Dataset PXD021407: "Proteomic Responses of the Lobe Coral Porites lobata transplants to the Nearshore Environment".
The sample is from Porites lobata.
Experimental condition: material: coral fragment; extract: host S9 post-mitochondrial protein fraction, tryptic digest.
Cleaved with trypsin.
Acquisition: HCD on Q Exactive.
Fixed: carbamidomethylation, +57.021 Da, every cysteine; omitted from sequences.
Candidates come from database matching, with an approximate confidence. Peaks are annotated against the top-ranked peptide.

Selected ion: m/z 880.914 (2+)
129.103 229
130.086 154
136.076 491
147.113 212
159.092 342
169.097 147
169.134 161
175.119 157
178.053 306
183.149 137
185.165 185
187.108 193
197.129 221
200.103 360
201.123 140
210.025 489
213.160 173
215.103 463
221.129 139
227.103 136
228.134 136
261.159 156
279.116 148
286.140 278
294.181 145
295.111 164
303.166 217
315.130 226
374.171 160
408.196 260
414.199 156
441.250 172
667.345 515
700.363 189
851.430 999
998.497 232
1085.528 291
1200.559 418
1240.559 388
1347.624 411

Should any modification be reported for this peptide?
No modifications to list.

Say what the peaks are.
m/z 147.113: y1 +K
m/z 294.181: y2 +F
m/z 441.250: y3 +F
m/z 667.345: y5 +PE
m/z 851.430: y7 +PS
m/z 998.497: y8 +F
m/z 1085.528: y9 +S
m/z 1200.559: y10 +D
m/z 1347.624: y11 +F
m/z 215.103: b2 +VD
m/z 286.140: b3 +A
m/z 414.199: b4 +Q
m/z 129.103: y1-H2O
m/z 130.086: y1-NH3
m/z 187.108: a2
m/z 200.103: internal AQ
m/z 227.103: internal PE
m/z 315.130: internal DAQ
m/z 374.171: internal PEF

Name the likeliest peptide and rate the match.
* VDAQFDSFPSPEFFK - 0.99

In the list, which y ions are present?
y1, y2, y3, y5, y7, y8, y9, y10 and y11.

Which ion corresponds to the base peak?
That peak, m/z 851.430, is y7: the last 7 residues (PSPEFFK), charge 1+.

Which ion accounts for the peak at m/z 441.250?
Ion y3 is the peak at m/z 441.250: the last 3 residues (FFK), charge 1+.

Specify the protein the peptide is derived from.
Phosphoinositide phospholipase C (PLOB_00037742, A0ABN8P9Y7), residues 415 to 429.